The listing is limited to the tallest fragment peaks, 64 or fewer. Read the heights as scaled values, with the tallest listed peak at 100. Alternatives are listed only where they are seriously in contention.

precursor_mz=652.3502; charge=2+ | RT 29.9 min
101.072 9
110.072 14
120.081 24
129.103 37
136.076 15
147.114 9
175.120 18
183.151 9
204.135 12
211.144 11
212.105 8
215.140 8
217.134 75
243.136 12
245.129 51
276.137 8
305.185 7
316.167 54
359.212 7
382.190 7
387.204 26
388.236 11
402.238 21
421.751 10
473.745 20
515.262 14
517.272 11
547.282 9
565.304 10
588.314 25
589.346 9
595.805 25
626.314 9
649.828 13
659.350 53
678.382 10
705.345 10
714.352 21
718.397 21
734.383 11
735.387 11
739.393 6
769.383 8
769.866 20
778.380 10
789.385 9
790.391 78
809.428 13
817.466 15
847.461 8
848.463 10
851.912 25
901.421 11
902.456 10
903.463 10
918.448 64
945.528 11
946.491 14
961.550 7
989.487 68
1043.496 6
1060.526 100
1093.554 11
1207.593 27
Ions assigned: 147.114 -> y1, 204.135 -> y2, 305.185 -> y3, 402.238 -> y4, 565.304 -> y5, 678.382 -> y6, 809.428 -> y7, 946.491 -> y8, 473.745 -> y8++, 1093.554 -> y9, 547.282 -> y9++, 595.805 -> y10++, 211.144 -> b2, 626.314 -> b5, 739.393 -> b6, 902.456 -> b7, 129.103 -> y1-H2O, 183.151 -> a2, 382.190 -> PFH internal, 110.072 -> Imm-H, 120.081 -> Imm-F, 136.076 -> Imm-Y, 903.463 -> b7 13C
Best candidate: LPFHMLYPTGK
How sure: secure
Modified residues: none
Chemical formula: C63H94N14O14S
Calculated mass: 1302.6795 Da
Mass error: +4.9 ppm
Explained intensity: 24%
Observed mass: 1302.686 Da
Order not fixed by the main ion series: none

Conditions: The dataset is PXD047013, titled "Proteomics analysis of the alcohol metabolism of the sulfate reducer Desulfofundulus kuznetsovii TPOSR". The sample originates from Desulfofundulus sp. TPOSR. Sample details: strain: TPOSR (DSM 110707); genome: GCF_011393055.1; material: cells; treatment: lactate (20 mM) as electron donor; time: mid-exponential phase. Proteolysis: trypsin. Data were collected with HCD fragmentation on Orbitrap Exploris 480.